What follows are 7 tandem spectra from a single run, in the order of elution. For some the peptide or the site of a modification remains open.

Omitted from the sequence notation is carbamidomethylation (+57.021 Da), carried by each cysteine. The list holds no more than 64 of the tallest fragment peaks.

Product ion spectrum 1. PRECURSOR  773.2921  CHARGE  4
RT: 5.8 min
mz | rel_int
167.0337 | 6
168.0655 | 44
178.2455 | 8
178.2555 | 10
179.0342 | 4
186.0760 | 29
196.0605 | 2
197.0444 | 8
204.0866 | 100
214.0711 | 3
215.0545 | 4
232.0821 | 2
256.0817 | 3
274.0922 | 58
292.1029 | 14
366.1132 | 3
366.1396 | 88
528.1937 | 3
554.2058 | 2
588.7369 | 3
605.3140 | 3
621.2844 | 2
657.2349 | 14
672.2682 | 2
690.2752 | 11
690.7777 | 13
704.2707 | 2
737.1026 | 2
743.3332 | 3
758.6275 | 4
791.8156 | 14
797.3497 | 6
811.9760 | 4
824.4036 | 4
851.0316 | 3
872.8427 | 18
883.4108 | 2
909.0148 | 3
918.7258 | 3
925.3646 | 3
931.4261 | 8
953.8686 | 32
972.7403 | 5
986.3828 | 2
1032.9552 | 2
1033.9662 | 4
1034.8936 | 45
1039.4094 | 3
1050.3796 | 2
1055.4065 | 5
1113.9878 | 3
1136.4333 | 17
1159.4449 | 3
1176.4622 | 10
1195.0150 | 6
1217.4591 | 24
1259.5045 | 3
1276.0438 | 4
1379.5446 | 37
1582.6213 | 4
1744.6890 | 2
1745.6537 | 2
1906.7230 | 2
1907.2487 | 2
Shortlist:
1. HN[Glycan:HexNAc4Hex5NeuAc1]FSHCCSK (confidence 90%)
Molecular formula: C120H188N22O68S2; Calculated mass: 3089.1371 Da; Mass error: +0.7 ppm; Backbone bonds with an ion: 3 of 8; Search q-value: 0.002; Order not fixed by the main ion series: F3-H5, C6-K9
Matched peaks: HexNAc-2H2O (168.07) | HexNAc-H2O (186.08) | HexNAc (204.09) | NeuAc-H2O (274.09) | NeuAc (292.10) | HexHexNAc (366.14) | Hex2HexNAc (528.19) | y4 (554.21) | Y0++ (588.74) | HexHexNAcNeuAc (657.23) | Y1++ (690.28) | Y1++ isotope (690.78) | Y2++ (791.82) | Y3++ (872.84) | y7 (925.36) | Y4++ (953.87) | Y5++ (1034.89) | y8 (1039.41) | Y0 (1176.46) | Y1 (1379.54) | Y2 (1582.62) | Y3 (1744.69) | Y4 (1906.72)

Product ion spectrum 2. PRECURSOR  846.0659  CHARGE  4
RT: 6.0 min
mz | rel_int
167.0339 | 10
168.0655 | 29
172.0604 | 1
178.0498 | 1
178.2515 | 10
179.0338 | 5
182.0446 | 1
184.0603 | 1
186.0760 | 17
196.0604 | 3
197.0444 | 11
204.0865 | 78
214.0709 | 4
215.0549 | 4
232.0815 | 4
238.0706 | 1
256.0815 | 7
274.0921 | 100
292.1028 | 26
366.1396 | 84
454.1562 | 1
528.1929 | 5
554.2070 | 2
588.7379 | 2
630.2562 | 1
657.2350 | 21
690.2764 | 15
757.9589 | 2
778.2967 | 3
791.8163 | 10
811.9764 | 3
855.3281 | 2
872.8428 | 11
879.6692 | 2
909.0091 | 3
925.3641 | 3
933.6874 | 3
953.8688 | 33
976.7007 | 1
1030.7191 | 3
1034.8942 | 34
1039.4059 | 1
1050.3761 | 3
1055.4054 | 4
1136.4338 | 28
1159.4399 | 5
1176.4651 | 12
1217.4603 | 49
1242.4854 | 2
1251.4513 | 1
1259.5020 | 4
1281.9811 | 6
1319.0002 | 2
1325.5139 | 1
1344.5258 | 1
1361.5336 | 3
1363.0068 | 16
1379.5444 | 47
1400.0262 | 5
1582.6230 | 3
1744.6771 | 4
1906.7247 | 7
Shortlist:
1. HN[Glycan:HexNAc4Hex5NeuAc2]FSHCCSK (confidence 90%)
Molecular formula: C131H205N23O76S2; Calculated mass: 3380.2325 Da; Mass error: +0.6 ppm; Backbone bonds with an ion: 4 of 8; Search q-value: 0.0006; Order not fixed by the main ion series: S4-H5, C6-K9
Matched peaks: HexNAc-2H2O (168.07) | HexNAc-H2O (186.08) | HexNAc (204.09) | NeuAc-H2O (274.09) | NeuAc (292.10) | HexHexNAc (366.14) | Hex2HexNAc (528.19) | y4 (554.21) | Y0++ (588.74) | HexHexNAcNeuAc (657.24) | Y1++ (690.28) | y6 (778.30) | Y2++ (791.82) | Y3++ (872.84) | y7 (925.36) | Y4++ (953.87) | Y5++ (1034.89) | y8 (1039.41) | Y0 (1176.47) | Y1 (1379.54) | Y2 (1582.62) | Y3 (1744.68) | Y4 (1906.72)

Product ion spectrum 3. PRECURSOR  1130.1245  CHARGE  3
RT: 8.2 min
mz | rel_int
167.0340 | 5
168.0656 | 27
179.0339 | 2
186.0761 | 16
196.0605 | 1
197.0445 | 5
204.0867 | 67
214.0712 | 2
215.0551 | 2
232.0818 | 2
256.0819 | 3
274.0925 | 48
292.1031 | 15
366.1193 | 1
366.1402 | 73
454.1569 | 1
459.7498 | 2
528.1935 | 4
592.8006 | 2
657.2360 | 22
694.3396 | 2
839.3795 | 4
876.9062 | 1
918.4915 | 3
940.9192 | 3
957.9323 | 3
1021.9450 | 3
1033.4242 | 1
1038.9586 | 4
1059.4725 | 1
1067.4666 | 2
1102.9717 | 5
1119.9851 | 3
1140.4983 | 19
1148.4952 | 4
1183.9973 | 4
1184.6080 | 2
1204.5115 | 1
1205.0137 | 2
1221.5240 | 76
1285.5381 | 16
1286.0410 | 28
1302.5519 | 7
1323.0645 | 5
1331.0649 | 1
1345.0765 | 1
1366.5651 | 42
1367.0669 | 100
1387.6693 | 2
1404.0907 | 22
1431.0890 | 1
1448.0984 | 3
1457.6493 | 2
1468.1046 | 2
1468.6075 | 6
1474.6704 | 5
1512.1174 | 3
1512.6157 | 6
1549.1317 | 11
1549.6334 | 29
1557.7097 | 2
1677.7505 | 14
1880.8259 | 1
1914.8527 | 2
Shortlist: unidentified

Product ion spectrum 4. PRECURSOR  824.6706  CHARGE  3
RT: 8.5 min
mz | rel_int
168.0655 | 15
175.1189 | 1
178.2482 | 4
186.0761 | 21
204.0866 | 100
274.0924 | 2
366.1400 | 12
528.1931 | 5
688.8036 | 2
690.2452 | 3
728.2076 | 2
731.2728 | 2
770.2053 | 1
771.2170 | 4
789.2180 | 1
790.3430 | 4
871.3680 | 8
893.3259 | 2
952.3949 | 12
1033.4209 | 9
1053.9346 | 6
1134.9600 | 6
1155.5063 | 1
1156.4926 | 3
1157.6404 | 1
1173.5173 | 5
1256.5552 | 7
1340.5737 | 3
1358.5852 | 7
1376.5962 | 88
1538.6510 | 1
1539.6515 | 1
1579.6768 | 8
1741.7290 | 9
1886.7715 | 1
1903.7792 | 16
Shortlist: no confident match

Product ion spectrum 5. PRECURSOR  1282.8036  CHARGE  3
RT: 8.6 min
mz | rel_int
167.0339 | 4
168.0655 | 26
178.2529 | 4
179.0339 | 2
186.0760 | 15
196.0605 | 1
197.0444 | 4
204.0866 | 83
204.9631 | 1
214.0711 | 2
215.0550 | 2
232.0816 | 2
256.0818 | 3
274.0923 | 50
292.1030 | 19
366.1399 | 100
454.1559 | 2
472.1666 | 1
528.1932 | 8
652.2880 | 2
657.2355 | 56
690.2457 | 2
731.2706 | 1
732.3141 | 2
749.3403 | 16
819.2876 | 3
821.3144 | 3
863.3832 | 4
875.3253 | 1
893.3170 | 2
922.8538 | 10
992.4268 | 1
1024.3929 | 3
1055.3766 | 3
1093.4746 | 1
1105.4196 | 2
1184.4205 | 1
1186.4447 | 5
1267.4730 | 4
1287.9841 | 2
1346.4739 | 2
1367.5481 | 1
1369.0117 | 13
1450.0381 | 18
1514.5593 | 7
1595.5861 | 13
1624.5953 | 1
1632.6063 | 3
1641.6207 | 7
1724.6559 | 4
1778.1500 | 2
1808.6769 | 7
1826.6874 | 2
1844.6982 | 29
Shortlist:
1. N[Glycan:HexNAc4Hex5NeuAc2]CCNTENPPGCYR (confidence 90%)
Molecular formula: C147H232N28O85S3; Calculated mass: 3845.3854 Da; Mass error: +0.9 ppm; Backbone bonds with an ion: 6 of 12; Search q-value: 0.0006; Order not fixed by the main ion series: N1-C2, C3-N4, P9-R13
Matched peaks: HexNAc-2H2O (168.07) | HexNAc-H2O (186.08) | HexNAc (204.09) | NeuAc-H2O (274.09) | NeuAc (292.10) | HexHexNAc (366.14) | Hex2HexNAc (528.19) | y5 (652.29) | HexHexNAcNeuAc (657.24) | y6-NH3 (732.31) | y6 (749.34) | Y0++ (821.31) | y7 (863.38) | Y1++ (922.85) | y8 (992.43) | Y2++ (1024.39) | y9 (1093.47) | Y3++ (1105.42) | Y4++ (1186.44) | Y5++ (1267.47) | y11 (1367.55) | Y0 (1641.62) | Y1 (1844.70)

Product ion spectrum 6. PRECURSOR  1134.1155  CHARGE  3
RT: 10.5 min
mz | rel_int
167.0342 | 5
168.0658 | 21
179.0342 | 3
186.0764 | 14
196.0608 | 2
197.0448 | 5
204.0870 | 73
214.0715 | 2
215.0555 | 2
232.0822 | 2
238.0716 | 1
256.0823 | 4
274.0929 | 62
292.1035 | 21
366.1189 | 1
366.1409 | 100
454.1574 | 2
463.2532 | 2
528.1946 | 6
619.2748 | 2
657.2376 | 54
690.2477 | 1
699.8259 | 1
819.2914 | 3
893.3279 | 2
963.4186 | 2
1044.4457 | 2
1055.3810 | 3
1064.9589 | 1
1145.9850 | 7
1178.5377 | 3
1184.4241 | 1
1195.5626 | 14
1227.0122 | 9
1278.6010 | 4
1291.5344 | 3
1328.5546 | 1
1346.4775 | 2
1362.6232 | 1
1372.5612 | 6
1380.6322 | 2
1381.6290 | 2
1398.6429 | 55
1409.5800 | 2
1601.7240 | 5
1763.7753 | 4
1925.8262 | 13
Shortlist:
1. DIENFN[Glycan:HexNAc4Hex5NeuAc2]STQK (confidence 90%)
Molecular formula: C134H214N20O81; Calculated mass: 3399.3241 Da; Mass error: +0.2 ppm; Backbone bonds with an ion: 2 of 9; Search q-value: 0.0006; Order not fixed by the main ion series: D1-F5, S7-K10
Matched peaks: HexNAc-2H2O (168.07) | HexNAc-H2O (186.08) | HexNAc (204.09) | NeuAc-H2O (274.09) | NeuAc (292.10) | HexHexNAc (366.14) | y4 (463.25) | Hex2HexNAc (528.19) | b5 (619.27) | HexHexNAcNeuAc (657.24) | Y1++ (699.83) | Y4++ (963.42) | Y5++ (1044.45) | Y0 (1195.56) | Y1 (1398.64) | Y2 (1601.72) | Y3 (1763.78) | Y4 (1925.83)

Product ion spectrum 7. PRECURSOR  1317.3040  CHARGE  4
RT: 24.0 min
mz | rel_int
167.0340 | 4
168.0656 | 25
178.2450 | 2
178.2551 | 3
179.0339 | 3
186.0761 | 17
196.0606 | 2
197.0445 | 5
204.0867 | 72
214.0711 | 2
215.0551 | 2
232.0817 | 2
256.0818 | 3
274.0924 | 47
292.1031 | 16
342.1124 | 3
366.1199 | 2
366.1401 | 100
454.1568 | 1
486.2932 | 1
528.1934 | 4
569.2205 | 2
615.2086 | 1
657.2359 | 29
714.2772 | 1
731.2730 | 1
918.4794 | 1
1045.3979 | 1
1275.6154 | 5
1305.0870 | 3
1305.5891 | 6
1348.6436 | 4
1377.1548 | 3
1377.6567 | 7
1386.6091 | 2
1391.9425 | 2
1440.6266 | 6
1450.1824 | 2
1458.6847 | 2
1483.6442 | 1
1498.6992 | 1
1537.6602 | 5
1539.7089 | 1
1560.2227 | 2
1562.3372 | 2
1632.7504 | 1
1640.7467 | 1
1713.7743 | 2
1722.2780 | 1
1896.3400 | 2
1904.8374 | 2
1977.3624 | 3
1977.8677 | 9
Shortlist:
1. LAGKPTHVN[Glycan:HexNAc6Hex6Fuc1NeuAc2]VSVVMAEVDGTCY (confidence 90%)
Molecular formula: C213H345N35O113S2; Calculated mass: 5265.1767 Da; Mass error: +1.9 ppm; Backbone bonds with an ion: 4 of 21; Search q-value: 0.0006; Order not fixed by the main ion series: L1-V13, M14-E16, D18-T20, C21-Y22
Matched peaks: HexNAc-2H2O (168.07) | HexNAc-H2O (186.08) | HexNAc (204.09) | NeuAc-H2O (274.09) | NeuAc (292.10) | y2 (342.11) | HexHexNAc (366.14) | Hex2HexNAc (528.19) | y5 (615.21) | HexHexNAcNeuAc (657.24) | y6 (714.28) | y9 (1045.40) | Y1++ (1275.62) | Y1+Fuc++ (1348.64) | Y2++ (1377.15) | Y2++ isotope (1377.66) | Y2+Fuc++ (1450.18)

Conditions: The sample was sourced from Homo sapiens. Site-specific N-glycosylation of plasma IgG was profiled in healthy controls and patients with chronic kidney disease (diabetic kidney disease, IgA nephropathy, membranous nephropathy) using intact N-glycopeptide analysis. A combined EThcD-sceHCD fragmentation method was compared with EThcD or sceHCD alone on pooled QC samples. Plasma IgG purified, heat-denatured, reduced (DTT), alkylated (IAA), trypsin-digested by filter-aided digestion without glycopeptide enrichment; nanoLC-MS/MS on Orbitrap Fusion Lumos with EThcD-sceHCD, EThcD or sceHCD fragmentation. Proteins were proteolysed with trypsin. Recorded with HCD fragmentation (instrument: Orbitrap Fusion Lumos).